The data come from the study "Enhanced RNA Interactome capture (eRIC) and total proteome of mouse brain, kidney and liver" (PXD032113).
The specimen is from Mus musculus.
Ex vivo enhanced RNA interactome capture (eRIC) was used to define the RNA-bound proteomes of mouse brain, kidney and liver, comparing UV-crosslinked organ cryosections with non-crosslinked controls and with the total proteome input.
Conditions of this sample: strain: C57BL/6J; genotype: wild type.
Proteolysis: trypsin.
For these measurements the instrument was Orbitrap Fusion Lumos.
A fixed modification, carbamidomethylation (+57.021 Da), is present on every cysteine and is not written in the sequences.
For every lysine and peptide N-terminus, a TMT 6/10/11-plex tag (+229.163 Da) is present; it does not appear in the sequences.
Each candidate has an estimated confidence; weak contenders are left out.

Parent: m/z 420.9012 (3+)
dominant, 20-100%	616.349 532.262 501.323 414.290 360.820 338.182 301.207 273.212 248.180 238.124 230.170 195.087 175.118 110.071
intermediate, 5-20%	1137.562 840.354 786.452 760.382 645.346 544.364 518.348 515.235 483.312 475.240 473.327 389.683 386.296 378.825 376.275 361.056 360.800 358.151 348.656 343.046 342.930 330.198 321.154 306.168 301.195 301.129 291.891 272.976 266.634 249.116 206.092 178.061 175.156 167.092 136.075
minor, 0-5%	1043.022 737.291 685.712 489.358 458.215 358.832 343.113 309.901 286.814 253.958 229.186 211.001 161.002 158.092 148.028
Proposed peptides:
* ALSDLGHYR (prob. 99%)
PTMs: only the fixed ones; Calculated monoisotopic mass: 1259.6825 Da; Mass error: -0.6 ppm; Explained intensity: 66%; Bonds covered: 8 of 8; From protein: C3H1-type domain-containing protein (Zc3h7a, Q3UBH9); Residues: 132-140; Protein's organism: Mus musculus
Identified fragments: 616.35 -> b4+; 301.21 -> b1+; 230.17 -> intact tag; 532.26 -> y4+; 338.18 -> y2+; 195.09 -> internal-GH; 414.29 -> b2+; 238.12 -> y3++; 110.07 -> imm(H); 175.12 -> y1+; 501.32 -> b3+; 273.21 -> a1+; 483.31 -> b3-H2O+; 266.63 -> y4++; 167.09 -> internal-GH-CO; 136.08 -> imm(Y); 386.30 -> a2+; 475.24 -> y3+; 321.15 -> y2-NH3+; 358.15 -> internal-GHY; 515.24 -> y4-NH3+; 301.13 -> internal-HY; 786.45 -> b6+; 645.35 -> y5+; 473.33 -> a3+; 458.22 -> y3-NH3+; 158.09 -> y1-NH3+